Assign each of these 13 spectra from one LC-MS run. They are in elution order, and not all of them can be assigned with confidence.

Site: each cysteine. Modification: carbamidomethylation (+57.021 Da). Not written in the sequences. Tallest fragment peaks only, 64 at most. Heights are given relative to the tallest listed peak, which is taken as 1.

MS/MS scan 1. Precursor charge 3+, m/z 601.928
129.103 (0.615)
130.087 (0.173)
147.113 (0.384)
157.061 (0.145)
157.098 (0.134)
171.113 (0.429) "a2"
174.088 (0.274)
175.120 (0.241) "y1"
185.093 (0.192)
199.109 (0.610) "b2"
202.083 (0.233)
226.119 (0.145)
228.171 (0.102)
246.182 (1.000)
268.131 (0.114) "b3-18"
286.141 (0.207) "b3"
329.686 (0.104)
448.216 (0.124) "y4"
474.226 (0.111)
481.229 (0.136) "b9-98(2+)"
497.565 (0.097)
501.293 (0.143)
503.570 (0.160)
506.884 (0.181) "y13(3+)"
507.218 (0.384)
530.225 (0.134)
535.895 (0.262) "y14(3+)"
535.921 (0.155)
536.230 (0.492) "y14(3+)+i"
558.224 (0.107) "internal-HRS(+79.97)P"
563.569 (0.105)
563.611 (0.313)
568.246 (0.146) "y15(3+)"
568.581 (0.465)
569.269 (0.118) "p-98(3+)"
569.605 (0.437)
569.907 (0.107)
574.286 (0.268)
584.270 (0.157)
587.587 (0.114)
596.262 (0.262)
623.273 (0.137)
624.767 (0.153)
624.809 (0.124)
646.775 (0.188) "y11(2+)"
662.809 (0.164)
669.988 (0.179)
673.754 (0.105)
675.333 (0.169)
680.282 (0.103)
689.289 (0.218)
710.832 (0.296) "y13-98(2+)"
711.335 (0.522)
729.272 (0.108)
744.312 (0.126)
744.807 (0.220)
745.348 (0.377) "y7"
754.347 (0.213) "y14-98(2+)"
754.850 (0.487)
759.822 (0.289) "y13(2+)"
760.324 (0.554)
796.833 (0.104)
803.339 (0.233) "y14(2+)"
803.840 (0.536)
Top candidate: TPSPESHRS(+79.97)PAEGSER 0.60; or TPSPES(+79.97)HRSPAEGSER 0.30
These differ only in where the modification sits.
Protein: Microtubule-associated protein 1S (MAP1S, Q66K74); Location: 638-653; Species: Homo sapiens

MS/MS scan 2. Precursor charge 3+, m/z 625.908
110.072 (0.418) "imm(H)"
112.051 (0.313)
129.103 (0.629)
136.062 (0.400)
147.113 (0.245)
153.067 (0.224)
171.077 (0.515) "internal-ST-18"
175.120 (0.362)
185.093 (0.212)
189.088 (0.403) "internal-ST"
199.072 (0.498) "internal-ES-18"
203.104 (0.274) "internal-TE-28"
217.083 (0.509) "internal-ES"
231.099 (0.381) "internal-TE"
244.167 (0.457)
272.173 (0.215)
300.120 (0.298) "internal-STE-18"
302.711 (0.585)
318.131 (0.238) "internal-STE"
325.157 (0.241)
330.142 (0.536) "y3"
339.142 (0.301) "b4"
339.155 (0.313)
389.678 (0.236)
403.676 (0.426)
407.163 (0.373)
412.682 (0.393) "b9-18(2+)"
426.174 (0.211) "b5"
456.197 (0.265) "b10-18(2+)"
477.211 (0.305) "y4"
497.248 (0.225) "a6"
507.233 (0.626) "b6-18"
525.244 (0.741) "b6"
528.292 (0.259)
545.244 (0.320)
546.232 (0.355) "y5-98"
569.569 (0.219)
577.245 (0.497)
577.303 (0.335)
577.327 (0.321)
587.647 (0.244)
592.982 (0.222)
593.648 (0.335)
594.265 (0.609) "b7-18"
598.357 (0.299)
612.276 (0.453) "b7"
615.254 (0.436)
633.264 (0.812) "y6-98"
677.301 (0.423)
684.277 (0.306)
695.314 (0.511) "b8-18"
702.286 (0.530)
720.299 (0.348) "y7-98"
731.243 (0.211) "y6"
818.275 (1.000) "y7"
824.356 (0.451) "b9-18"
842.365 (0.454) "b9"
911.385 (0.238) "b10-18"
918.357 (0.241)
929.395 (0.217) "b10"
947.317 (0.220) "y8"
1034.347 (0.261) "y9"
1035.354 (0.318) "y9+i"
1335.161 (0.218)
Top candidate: GGHSSVSTESESSS(+79.97)FHSS 0.85; or GGHSSVSTESESS(+79.97)SFHSS 0.10
These differ only in where the modification sits.
Calculated monoisotopic mass: 1874.6956 Da; Protein: C-X-C chemokine receptor type 4 (CXCR4, P61073); Location: 335-352; Species: Homo sapiens

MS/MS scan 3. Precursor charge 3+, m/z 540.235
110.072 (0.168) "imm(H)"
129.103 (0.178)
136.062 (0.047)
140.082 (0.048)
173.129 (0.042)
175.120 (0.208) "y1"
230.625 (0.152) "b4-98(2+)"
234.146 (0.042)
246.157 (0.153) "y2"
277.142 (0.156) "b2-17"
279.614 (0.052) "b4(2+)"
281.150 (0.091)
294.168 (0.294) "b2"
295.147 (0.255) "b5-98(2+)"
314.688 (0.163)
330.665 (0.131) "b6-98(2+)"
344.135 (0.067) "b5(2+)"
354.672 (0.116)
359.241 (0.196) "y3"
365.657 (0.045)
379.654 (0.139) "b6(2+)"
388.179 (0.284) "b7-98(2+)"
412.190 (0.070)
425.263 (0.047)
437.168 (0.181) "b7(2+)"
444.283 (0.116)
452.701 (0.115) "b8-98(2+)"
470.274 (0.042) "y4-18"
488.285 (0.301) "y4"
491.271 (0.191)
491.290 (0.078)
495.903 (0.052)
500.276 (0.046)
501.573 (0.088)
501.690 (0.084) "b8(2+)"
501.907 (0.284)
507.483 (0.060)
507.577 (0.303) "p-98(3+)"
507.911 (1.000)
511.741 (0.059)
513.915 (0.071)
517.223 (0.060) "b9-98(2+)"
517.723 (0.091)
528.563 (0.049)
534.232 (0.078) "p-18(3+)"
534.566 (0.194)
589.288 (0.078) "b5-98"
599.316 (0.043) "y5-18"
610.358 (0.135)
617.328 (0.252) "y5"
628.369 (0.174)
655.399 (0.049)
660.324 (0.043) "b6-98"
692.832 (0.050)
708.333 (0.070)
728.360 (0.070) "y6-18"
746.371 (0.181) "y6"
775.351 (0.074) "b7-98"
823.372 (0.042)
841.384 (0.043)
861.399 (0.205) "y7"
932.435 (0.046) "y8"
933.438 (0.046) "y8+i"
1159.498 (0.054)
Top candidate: HRPS(+79.97)EADEEELAR 0.99
Calculated monoisotopic mass: 1617.6784 Da; Protein: AP-3 complex subunit delta-1 (AP3D1, O14617); Location: 655-667; Species: Homo sapiens

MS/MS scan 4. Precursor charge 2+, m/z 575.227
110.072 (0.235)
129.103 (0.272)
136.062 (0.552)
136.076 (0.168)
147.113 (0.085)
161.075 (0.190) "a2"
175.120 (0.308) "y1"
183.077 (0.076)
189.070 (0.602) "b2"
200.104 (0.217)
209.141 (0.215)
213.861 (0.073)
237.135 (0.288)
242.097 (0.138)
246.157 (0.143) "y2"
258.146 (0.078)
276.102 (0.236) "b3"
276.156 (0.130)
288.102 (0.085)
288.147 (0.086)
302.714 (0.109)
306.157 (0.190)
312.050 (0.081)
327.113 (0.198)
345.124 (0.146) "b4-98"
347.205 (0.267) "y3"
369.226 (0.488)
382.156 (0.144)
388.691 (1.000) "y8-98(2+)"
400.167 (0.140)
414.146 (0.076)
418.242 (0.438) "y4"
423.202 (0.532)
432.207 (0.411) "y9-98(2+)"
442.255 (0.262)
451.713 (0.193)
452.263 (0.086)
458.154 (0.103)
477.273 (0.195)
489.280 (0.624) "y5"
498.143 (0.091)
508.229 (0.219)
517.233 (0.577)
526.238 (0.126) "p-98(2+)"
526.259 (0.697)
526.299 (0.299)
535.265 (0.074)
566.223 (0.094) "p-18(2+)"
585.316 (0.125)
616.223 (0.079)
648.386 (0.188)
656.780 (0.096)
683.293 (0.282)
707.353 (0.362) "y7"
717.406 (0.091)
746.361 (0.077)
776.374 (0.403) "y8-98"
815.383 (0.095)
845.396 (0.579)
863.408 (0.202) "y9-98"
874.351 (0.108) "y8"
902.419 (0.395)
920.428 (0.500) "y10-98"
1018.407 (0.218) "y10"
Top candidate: MGSS(+79.97)MSAATAR 0.98
Calculated monoisotopic mass: 1148.4355 Da; Protein: Serine/threonine-protein kinase 32C (STK32C, Q86UX6); Location: 68-78; Species: Homo sapiens

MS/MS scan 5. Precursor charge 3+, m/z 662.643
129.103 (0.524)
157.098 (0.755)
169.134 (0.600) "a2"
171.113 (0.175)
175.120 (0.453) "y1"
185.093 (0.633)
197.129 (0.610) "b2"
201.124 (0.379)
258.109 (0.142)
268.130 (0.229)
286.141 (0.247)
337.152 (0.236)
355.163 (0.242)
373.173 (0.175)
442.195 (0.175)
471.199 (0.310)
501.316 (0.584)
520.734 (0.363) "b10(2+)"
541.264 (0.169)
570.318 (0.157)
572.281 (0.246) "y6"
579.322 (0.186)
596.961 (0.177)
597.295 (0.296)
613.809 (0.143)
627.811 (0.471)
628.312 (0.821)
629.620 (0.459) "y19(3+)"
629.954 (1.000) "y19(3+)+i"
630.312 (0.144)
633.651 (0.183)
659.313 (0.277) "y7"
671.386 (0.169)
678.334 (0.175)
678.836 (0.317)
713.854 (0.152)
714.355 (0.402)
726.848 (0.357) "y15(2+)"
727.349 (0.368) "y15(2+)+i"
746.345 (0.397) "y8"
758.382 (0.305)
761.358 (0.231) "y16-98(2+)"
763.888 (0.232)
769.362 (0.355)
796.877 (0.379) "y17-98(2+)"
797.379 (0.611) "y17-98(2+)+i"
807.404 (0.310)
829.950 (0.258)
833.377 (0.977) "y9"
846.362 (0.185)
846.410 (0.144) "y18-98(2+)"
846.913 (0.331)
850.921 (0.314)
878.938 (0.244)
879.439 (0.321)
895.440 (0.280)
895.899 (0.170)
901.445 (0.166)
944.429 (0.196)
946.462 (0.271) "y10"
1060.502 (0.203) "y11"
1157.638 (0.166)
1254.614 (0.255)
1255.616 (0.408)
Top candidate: VPVAS(+79.97)PSAHNISSSGGAPDR 0.98
Calculated monoisotopic mass: 1984.9004 Da; Protein: Serine/threonine-protein kinase MARK2 (MARK2, Q7KZI7); Location: 565-584; Species: Homo sapiens

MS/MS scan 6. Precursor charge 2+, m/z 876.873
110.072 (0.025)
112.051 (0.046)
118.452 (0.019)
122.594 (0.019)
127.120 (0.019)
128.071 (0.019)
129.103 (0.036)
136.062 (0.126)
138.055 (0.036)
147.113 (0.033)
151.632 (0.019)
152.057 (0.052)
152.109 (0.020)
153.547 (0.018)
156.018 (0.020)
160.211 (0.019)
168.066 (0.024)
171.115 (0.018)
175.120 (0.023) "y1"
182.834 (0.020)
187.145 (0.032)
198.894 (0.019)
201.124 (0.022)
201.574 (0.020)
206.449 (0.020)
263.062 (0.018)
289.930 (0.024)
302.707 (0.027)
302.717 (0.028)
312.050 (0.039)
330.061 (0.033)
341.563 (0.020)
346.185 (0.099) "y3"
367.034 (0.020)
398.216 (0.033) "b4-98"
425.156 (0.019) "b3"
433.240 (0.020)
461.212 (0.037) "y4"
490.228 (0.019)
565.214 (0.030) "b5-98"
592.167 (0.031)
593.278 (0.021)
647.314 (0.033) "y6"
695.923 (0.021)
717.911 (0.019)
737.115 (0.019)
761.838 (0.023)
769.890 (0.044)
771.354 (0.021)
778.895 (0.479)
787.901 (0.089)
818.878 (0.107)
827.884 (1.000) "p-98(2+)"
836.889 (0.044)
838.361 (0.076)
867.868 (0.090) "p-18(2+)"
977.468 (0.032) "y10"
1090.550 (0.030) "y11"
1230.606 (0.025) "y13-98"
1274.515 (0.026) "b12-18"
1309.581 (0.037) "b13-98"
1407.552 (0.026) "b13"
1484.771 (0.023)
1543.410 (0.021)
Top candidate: S(+79.97)RTAS(+79.97)LTSAASVDGNR 0.90; or SRT(+79.97)AS(+79.97)LTSAASVDGNR 0.05
These differ only in where the modification sits.
Calculated monoisotopic mass: 1751.7241 Da; Protein: Protein NDRG2 (NDRG2, Q9UN36); Location: 328-343; Species: Homo sapiens

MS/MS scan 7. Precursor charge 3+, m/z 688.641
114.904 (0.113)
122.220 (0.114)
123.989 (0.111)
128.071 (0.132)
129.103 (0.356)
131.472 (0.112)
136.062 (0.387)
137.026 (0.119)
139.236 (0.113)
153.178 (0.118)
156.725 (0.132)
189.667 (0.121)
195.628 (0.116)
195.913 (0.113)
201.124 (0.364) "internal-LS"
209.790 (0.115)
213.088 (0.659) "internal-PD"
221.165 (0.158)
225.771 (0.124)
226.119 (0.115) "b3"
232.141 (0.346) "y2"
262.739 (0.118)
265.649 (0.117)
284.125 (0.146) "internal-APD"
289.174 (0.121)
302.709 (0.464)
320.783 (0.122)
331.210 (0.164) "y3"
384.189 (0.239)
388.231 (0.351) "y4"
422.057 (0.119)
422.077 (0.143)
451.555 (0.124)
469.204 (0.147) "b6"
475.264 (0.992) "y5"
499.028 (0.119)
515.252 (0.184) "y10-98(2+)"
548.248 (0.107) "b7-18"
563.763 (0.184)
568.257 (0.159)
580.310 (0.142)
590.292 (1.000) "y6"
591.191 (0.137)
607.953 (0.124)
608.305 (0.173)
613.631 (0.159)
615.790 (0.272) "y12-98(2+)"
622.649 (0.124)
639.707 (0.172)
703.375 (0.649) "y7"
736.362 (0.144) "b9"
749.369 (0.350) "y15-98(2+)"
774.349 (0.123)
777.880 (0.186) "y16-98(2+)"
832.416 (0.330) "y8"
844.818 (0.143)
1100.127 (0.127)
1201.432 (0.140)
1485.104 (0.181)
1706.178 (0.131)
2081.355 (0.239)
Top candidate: GAPDAGPGLSNS(+79.97)QELDSGVGR 0.90; or GAPDAGPGLS(+79.97)NSQELDSGVGR 0.10
These differ only in where the modification sits.
Calculated monoisotopic mass: 2062.8957 Da; Protein: PDZ domain-containing protein 4 (PDZD4, Q76G19); Location: 262-282; Species: Homo sapiens

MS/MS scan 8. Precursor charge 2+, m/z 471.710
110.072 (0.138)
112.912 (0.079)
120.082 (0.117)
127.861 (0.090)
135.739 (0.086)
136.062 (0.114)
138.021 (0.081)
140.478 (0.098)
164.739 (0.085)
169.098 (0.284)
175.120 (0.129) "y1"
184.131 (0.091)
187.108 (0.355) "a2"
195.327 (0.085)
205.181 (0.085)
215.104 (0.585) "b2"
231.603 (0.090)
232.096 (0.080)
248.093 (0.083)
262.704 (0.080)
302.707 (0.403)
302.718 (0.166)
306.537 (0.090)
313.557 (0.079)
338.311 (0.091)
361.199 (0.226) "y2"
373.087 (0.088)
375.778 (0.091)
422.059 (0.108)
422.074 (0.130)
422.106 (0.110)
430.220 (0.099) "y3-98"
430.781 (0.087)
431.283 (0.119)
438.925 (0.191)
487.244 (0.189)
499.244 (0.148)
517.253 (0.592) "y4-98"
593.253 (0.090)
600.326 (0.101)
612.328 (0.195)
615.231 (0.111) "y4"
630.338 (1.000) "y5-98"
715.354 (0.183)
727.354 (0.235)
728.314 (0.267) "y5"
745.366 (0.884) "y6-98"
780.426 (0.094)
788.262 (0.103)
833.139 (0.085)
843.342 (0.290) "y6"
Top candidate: VDLSS(+79.97)WR 0.90; or VDLS(+79.97)SWR 0.10
These differ only in where the modification sits.
Calculated monoisotopic mass: 941.4008 Da; Protein: Guanine nucleotide-binding protein-like 1 (GNL1, P36915); Location: 302-308; Species: Homo sapiens

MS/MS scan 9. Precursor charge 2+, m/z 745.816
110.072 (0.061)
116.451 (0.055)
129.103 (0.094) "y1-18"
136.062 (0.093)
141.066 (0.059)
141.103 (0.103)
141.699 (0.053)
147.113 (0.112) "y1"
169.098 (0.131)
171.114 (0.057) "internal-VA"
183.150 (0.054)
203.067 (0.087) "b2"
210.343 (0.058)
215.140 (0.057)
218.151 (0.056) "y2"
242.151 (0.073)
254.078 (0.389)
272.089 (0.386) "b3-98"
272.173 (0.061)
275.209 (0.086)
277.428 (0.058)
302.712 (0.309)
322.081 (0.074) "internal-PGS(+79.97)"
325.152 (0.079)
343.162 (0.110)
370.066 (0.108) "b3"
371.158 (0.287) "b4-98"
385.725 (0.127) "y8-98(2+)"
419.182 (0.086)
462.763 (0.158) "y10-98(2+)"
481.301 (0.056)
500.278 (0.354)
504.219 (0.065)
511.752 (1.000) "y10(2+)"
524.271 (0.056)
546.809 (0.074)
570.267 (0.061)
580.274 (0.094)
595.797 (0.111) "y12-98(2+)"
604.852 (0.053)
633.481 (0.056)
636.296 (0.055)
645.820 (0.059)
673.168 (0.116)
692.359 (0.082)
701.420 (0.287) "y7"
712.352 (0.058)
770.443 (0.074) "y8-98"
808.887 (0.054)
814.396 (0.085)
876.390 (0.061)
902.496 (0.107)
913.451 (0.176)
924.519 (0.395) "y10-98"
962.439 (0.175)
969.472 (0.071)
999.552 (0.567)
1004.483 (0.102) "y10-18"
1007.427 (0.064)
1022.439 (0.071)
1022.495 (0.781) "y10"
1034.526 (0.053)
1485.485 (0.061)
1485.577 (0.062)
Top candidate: DSS(+79.97)VPGS(+79.97)PSSIVAK 0.95
Calculated monoisotopic mass: 1489.6103 Da; Protein: Dematin (DMTN, Q08495); Location: 20-33; Species: Homo sapiens

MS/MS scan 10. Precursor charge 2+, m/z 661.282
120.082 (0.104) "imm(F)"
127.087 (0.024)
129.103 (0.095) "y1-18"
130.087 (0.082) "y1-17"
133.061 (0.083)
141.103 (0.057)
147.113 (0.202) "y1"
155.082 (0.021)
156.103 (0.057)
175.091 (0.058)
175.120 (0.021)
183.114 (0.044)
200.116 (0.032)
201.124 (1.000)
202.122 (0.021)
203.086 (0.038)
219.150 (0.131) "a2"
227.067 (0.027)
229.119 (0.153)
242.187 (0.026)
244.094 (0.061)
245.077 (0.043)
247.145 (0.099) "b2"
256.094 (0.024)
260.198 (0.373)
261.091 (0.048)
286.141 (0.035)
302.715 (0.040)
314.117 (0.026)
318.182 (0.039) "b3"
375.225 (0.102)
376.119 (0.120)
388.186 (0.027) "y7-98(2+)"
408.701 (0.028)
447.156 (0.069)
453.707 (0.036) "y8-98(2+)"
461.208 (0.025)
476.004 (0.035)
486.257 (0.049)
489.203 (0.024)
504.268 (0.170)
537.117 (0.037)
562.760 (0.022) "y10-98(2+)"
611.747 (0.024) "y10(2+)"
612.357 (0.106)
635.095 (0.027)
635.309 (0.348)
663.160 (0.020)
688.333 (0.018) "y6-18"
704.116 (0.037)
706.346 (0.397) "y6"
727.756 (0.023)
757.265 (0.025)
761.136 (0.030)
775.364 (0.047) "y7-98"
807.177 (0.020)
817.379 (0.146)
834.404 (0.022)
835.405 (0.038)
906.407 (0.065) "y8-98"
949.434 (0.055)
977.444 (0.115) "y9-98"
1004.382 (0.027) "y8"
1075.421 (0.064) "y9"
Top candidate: VFAMS(+79.97)PEEFGK 0.99
Calculated monoisotopic mass: 1320.5461 Da; Protein: Dematin (DMTN, Q08495); Location: 379-389; Species: Homo sapiens

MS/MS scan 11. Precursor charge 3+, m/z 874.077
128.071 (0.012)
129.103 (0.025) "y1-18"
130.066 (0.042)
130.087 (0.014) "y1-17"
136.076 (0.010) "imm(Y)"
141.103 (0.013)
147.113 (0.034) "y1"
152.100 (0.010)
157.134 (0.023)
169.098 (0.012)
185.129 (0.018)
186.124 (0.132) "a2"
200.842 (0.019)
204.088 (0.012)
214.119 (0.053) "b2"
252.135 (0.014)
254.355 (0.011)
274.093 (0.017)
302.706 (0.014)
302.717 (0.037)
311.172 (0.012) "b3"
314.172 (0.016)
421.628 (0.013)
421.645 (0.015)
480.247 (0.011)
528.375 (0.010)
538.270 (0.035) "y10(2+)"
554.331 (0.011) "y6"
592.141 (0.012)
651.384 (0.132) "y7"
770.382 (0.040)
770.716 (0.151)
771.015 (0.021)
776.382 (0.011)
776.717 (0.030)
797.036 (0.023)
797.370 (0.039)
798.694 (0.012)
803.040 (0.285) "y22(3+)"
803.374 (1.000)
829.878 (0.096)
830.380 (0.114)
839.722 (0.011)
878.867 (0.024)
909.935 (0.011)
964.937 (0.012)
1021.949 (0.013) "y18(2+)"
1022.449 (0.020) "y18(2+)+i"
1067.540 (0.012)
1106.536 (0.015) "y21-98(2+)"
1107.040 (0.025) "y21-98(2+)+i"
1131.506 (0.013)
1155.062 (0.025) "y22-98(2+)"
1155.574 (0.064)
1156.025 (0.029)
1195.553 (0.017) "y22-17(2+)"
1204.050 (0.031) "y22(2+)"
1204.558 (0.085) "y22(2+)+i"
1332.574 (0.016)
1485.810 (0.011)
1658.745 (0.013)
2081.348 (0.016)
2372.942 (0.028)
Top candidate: NVPPGLDEYNPFSDSRT(+79.97)PPPGGVK 0.45; or NVPPGLDEYNPFSDS(+79.97)RTPPPGGVK 0.40
These differ only in where the modification sits.
Protein: Secretory carrier-associated membrane protein 1 (SCAMP1, O15126); Location: 29-52; Species: Homo sapiens

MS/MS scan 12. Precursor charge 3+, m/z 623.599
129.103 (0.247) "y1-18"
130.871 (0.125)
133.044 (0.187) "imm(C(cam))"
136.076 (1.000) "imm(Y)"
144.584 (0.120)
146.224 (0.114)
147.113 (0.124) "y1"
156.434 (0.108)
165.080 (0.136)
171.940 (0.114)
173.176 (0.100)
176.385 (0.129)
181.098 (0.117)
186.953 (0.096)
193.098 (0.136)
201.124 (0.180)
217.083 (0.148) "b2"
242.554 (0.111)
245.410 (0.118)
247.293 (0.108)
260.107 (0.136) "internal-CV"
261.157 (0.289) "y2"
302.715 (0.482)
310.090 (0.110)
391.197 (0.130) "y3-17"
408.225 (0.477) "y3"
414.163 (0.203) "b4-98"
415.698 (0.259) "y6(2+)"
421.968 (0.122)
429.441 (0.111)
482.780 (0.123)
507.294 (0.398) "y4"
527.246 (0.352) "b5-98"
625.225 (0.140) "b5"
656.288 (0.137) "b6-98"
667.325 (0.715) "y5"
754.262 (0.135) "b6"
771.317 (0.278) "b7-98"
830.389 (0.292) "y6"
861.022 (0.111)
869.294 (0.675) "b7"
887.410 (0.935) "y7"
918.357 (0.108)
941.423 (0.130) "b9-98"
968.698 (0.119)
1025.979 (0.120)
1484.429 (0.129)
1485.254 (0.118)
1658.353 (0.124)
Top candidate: TDS(+79.97)QLEDLGYCVFNK 0.90; or T(+79.97)DSQLEDLGYCVFNK 0.10
These differ only in where the modification sits.
Calculated monoisotopic mass: 1867.7699 Da; Protein: Microtubule-associated protein 2 (MAP2, P11137); Location: 860-874; Species: Homo sapiens

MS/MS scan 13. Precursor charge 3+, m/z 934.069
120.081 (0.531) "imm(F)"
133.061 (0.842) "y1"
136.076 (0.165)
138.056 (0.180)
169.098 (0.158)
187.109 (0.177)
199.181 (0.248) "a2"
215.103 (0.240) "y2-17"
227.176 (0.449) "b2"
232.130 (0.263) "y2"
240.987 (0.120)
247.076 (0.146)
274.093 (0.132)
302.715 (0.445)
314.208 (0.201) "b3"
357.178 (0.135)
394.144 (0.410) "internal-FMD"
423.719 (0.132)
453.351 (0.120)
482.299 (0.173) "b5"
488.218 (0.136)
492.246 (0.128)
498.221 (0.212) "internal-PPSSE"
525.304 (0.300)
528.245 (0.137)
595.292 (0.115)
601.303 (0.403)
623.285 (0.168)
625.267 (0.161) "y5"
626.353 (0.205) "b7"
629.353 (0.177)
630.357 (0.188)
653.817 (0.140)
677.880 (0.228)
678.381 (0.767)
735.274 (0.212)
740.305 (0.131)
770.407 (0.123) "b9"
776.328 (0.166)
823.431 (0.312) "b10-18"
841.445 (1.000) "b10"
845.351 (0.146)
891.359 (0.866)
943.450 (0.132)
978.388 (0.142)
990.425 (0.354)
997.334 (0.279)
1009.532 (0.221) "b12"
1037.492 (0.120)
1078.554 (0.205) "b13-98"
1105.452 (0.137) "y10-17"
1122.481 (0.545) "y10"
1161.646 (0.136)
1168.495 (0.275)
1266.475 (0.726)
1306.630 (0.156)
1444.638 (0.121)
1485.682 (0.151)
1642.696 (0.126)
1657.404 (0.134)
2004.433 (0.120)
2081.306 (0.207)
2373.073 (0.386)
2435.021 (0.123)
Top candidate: LLSPAGSSGAPAS(+79.97)PACSSPPSSEFMDVN 0.45; or LLSPAGSSGAPASPACSS(+79.97)PPSSEFMDVN 0.35; or LLSPAGSSGAPASPACS(+79.97)SPPSSEFMDVN 0.05
These differ only in where the modification sits.
Protein: Ubiquitin carboxyl-terminal hydrolase 11 (USP11, P51784); Location: 936-963; Species: Homo sapiens

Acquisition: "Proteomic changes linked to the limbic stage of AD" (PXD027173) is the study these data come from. This one is from Homo sapiens. Sample details: material: brain tissue, perirhinal cortex; clinical group: Alzheimer's disease (Braak stage III-IV); extract: Fe(III)-IMAC phosphopeptide enrichment. Proteins were digested with trypsin. Peptides were fragmented with HCD and the spectra were recorded on Q Exactive HF.